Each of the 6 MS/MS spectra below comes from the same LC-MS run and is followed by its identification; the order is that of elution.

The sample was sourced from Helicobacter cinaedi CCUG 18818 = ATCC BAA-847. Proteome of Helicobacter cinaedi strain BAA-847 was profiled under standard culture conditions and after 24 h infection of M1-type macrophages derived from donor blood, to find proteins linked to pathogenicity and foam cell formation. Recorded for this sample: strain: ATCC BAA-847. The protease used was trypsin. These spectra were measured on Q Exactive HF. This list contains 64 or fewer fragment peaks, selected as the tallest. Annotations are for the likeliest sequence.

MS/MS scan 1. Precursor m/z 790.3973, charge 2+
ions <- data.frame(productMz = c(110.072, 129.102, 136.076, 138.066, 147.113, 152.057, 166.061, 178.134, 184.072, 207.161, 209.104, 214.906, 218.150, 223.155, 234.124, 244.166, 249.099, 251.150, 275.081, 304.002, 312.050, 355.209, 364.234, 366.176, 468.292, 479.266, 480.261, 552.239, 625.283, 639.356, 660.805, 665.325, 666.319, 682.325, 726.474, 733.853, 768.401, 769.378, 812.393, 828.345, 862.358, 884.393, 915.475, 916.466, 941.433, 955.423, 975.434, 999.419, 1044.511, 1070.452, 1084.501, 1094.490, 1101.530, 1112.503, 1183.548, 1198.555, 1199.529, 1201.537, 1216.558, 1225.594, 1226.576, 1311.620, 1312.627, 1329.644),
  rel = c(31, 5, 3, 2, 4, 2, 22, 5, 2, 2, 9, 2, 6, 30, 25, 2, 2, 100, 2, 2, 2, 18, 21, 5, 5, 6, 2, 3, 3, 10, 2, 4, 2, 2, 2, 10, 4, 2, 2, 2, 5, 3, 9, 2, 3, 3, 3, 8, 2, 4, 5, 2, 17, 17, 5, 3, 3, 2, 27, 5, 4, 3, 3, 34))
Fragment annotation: 147.113 y1 +K, 218.150 y2 +A, 355.209 y3 +H, 468.292 y4 +I, 639.356 y6 +GN, 768.401 y7 +E, 915.475 y8 +F, 1044.511 y9 +E, 1101.530 y10 +G, 1216.558 y11 +D, 1329.644 y12 +I, 733.853 y13^2 +H, 251.150 b2 +LH, 364.234 b3 +I, 479.266 b4 +D, 665.325 b6 +GE, 812.393 b7 +F, 941.433 b8 +E, 1112.503 b10 +GN, 1225.594 b11 +I, 129.102 y1-H2O, 1084.501 y10-NH3, 1198.555 y11-H2O, 1199.529 y11-NH3, 1312.627 y12-NH3, 1094.490 b10-H2O, 223.155 a2, 209.104 int. HA, 366.176 int. HID, 110.072 immonium H
Candidates, best first:
1. LHIDGEFEGNIHAK | 99%

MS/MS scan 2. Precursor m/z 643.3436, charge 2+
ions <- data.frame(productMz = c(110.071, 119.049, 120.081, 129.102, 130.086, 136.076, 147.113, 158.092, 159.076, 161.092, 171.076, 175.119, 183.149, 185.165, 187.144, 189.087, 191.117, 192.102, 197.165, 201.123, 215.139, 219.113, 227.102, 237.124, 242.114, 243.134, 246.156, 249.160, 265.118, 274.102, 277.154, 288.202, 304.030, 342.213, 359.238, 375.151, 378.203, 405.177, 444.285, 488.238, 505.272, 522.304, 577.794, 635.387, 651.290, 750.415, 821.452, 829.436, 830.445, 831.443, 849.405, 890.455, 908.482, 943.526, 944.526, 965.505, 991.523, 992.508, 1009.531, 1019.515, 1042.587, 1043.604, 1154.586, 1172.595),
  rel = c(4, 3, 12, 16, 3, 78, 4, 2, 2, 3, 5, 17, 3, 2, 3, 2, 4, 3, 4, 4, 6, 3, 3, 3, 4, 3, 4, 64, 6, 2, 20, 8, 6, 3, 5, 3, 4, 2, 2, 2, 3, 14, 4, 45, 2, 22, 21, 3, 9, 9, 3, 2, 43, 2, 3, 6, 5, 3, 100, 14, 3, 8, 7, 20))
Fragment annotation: 175.119 y1 +R, 246.156 y2 +A, 359.238 y3 +L, 522.304 y4 +Y, 635.387 y5 +L, 750.415 y6 +D, 821.452 y7 +A, 908.482 y8 +S, 1009.531 y9 +T, 505.272 y9^2, 1172.595 y10 +Y, 277.154 b2 +IY, 378.203 b3 +T, 158.092 y1-NH3, 342.213 y3-NH3, 991.523 y9-H2O, 992.508 y9-NH3, 1154.586 y10-H2O, 577.794 y10-H2O^2, 249.160 a2, 159.076 int. SA, 161.092 int. TS-CO, 171.076 int. TS-H2O, 189.087 int. TS, 237.124 int. YT-CO, 265.118 int. YT, 274.102 int. SAD, 375.151 int. TSAD, 136.076 immonium Y
Candidates, best first:
1. IYTSADLYLAR | 99%

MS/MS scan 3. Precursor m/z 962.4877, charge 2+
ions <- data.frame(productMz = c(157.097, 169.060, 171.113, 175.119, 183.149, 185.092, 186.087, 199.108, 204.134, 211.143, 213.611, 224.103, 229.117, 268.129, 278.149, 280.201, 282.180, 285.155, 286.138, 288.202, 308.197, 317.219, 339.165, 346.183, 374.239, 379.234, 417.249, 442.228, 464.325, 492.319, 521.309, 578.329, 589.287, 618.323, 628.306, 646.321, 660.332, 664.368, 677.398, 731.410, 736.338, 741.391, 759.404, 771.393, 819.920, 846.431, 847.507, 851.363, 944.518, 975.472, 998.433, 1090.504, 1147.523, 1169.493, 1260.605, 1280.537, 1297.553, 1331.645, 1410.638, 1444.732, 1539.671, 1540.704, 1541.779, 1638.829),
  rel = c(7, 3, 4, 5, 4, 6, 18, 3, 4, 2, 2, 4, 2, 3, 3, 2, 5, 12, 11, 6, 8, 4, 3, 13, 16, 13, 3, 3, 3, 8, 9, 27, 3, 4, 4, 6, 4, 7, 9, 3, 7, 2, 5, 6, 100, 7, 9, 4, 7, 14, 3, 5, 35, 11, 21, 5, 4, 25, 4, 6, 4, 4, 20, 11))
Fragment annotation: 175.119 y1 +R, 288.202 y2 +L, 417.249 y3 +E, 660.332 y5 +NE, 759.404 y6 +V, 846.431 y7 +S, 975.472 y8 +E, 1090.504 y9 +D, 1147.523 y10 +G, 1260.605 y11 +I, 1331.645 y12 +A, 1444.732 y13 +I, 1541.779 y14 +P, 771.393 y14^2, 1638.829 y15 +P, 819.920 y15^2, 185.092 b2 +SP, 286.138 b3 +T, 664.368 b7, 741.391 y6-H2O, 268.129 b3-H2O, 157.097 a2, 171.113 int. IG, 183.149 int. PI-CO, 199.108 int. PT, 211.143 int. PI, 282.180 int. PIA, 308.197 int. PPI, 379.234 int. PPIA, 492.319 int. PPIAI
Candidates, best first:
1. SPTPPIAIGDESVNEELR | 99%

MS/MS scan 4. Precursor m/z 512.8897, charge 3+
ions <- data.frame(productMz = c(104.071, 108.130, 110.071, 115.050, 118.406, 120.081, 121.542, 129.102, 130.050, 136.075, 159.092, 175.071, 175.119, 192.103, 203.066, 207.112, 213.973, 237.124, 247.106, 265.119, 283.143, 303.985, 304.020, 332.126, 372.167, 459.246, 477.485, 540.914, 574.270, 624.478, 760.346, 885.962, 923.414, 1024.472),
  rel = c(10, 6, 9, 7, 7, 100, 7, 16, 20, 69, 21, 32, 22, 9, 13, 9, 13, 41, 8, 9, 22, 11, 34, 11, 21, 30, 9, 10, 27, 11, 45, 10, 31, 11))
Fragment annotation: 175.119 y1 +R, 459.246 y3 +FH, 574.270 y4 +D, 760.346 y5 +W, 923.414 y6 +Y, 1024.472 y7 +T, 203.066 b2 +DS, 372.167 y5-NH3^2, 332.126 b3-H2O, 175.071 a2, 237.124 int. YT-CO, 247.106 int. YT-H2O, 265.119 int. YT, 110.071 immonium H, 120.081 immonium F, 136.075 immonium Y, 159.092 immonium W
Candidates, best first:
1. DSFYTYWDFHR | 99%

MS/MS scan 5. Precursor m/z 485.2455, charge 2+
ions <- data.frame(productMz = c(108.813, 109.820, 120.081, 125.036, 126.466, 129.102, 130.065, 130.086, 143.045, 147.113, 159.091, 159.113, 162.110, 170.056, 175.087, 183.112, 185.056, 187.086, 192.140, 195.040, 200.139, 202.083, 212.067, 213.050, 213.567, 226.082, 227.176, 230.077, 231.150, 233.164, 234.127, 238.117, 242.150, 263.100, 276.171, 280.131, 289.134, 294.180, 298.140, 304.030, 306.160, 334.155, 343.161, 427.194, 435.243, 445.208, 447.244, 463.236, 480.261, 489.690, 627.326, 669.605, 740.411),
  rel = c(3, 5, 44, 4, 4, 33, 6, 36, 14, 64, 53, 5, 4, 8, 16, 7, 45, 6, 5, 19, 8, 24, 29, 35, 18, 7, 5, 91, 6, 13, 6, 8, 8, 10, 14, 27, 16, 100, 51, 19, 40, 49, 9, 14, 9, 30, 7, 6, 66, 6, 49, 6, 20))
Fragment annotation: 147.113 y1 +K, 294.180 y2 +F, 480.261 y3 +W, 627.326 y4 +F, 740.411 y5 +L, 230.077 b2 +DN, 343.161 b3 +L, 129.102 y1-H2O, 130.086 y1-NH3, 276.171 y2-H2O, 463.236 y3-NH3, 212.067 b2-H2O, 213.050 b2-NH3, 202.083 a2, 306.160 int. FW-CO, 334.155 int. FW, 120.081 immonium F, 159.091 immonium W
Candidates, best first:
1. DNLFWFK | 99%

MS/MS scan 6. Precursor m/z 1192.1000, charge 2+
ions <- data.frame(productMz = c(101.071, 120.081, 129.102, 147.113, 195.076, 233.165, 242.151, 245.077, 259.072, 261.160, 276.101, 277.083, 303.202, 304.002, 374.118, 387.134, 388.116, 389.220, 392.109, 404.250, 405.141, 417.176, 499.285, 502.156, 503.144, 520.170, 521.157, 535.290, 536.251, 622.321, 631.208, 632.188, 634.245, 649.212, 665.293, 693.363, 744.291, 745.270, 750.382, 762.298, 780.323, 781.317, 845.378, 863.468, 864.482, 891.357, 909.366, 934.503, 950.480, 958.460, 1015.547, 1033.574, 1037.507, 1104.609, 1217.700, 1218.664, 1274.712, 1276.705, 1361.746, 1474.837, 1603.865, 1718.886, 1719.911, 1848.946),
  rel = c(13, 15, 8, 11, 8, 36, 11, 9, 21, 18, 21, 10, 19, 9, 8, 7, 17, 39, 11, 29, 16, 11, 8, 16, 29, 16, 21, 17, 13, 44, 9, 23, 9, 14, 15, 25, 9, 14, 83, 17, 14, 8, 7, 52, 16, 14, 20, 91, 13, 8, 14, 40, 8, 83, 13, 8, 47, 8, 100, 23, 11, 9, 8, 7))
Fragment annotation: 147.113 y1 +K, 303.202 y3 +GV, 404.250 y4 +T, 535.290 y5 +M, 622.321 y6 +S, 693.363 y7 +A, 750.382 y8 +G, 863.468 y9 +L, 934.503 y10 +A, 1033.574 y11 +V, 1104.609 y12 +A, 1217.700 y13 +I, 1274.712 y14 +G, 1361.746 y15 +S, 1474.837 y16 +I, 1603.865 y17 +E, 1718.886 y18 +D, 261.160 b2 +FI, 389.220 b3 +Q, 536.251 b4 +M(ox), 665.293 b5 +E, 780.323 b6 +D, 909.366 b7 +E, 129.102 y1-H2O, 891.357 b7-H2O, 233.165 a2, 242.151 int. IQ, 245.077 int. ED, 276.101 int. QM(ox), 277.083 int. M(ox)E, 374.118 int. EDE, 387.134 int. QM(ox)E-H2O, 392.109 int. M(ox)ED, 405.141 int. QM(ox)E, 520.170 int. QM(ox)ED, 521.157 int. M(ox)EDE, 101.071 immonium Q, 120.081 immonium F
Candidates, best first:
1. FIQM(ox)EDEISGIAVALGASMTGVK | 99%